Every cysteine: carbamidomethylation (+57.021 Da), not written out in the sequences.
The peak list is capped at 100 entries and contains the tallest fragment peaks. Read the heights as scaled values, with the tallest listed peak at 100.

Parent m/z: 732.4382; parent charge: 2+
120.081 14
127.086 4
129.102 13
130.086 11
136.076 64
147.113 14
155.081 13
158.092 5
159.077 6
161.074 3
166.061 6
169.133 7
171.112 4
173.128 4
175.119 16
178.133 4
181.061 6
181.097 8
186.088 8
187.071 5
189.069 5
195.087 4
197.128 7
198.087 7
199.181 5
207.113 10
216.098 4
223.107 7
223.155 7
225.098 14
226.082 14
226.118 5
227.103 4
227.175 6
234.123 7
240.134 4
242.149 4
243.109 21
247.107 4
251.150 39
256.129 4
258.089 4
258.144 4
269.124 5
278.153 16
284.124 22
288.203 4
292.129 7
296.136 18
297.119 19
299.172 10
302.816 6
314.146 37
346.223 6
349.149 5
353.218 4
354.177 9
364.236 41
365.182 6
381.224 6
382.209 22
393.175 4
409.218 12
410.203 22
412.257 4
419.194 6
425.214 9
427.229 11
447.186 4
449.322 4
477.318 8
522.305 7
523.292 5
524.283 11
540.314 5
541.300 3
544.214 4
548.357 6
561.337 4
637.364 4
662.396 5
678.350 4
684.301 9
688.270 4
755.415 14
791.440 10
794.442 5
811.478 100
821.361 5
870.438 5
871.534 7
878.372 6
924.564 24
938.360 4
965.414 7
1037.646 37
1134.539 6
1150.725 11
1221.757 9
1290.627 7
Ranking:
- QNAILIPQQAVIR | 0.99
Modified residues: none | Monoisotopic mass: 1462.8620 Da | Precursor mass error: -0.1 ppm | Bonds covered: 7 of 12 | Protein match: Multidrug efflux protein (acrA, B4EU70) | Residues: 303-315 | Order not shown by the fragments: Q1-N2, P7-V11
Explained peaks:
m/z 175.119: y1
m/z 288.203: y2
m/z 811.478: y7
m/z 924.564: y8
m/z 1037.646: y9
m/z 1150.725: y10
m/z 1221.757: y11
m/z 243.109: b2
m/z 314.146: b3
m/z 427.229: b4
m/z 540.314: b5
m/z 158.092: y1-NH3
m/z 225.098: b2-H2O
m/z 226.082: b2-NH3
m/z 296.136: b3-H2O
m/z 297.119: b3-NH3
m/z 409.218: b4-H2O
m/z 410.203: b4-NH3
m/z 522.305: b5-H2O
m/z 523.292: b5-NH3
m/z 299.172: internal NAI
m/z 354.177: internal PQQ
m/z 412.257: internal NAIL
m/z 425.214: internal PQQA
m/z 524.283: internal PQQAV
m/z 637.364: internal PQQAVI

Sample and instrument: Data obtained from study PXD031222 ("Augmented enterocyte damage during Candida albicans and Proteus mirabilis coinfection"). Species in the dataset: Candida albicans and Proteus mirabilis HI4320. Sample conditions: strain: HI4320; medium: KBM cell culture medium; treatment: none (unconditioned medium); time: 5 h. The sample was digested using trypsin. Source instrument: Q Exactive HF.